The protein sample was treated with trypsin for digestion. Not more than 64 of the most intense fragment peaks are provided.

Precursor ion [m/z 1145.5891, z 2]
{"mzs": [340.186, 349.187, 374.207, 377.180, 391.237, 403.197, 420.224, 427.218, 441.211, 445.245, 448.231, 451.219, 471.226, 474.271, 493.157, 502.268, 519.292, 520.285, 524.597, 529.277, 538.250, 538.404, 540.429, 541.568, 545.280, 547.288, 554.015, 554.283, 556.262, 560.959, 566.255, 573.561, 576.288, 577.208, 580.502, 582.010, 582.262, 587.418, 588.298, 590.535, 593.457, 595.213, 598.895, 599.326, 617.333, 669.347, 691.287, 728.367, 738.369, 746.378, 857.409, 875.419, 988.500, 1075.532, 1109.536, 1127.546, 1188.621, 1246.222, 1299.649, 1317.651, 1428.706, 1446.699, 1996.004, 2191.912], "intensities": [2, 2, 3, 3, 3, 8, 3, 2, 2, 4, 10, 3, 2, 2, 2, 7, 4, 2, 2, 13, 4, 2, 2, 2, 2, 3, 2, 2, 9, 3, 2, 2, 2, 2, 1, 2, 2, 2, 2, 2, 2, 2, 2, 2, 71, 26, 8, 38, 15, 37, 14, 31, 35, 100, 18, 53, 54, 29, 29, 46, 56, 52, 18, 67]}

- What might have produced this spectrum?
  1. GYGVVAPSLEELSLEEPEIMK [99%]

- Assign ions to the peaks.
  {"y_9": 1075.532, "y_5": 617.333, "y_12-H2O": 1428.706, "y_10": 1188.621, "y_12": 1446.699, "y_11": 1317.651, "y_6-H2O": 728.367, "y_6": 746.378, "y_8": 988.500, "y_7": 875.419, "y_11-H2O": 1299.649, "int. PSLEEL": 669.347, "y_18-NH3": 1996.004, "y_7-H2O": 857.409, "b_6-H2O": 529.277, "int. PSLEE": 556.262, "y_4-H2O": 502.268, "a_6": 519.292, "y_3-NH3": 374.207, "b_6": 547.288, "b_4": 377.180, "y_3": 391.237, "y_5-H2O": 599.326, "a_4": 349.187, "y_4": 520.285, "int. PEIM": 471.226, "int. PSLE": 427.218, "int. PEI": 340.186}